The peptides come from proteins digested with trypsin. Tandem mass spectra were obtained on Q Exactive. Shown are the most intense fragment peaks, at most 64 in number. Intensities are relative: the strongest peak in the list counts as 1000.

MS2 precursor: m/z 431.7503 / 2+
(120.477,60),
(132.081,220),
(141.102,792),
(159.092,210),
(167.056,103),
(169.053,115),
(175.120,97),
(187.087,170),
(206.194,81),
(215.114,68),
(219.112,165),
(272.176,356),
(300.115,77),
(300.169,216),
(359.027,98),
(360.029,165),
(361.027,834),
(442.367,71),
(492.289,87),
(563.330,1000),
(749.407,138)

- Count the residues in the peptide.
  7 residues in total.

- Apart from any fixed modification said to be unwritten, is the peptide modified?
  Negative.

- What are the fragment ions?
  {"175.120": "y1 +R", "492.289": "y4 +FLG", "563.330": "y5 +A", "749.407": "y6 +W", "300.169": "b2 +LW", "215.114": "y2-17", "272.176": "a2", "219.112": "internal-AF", "159.092": "W immonium"}

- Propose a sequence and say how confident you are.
  LWAFLGR [very high, 99%]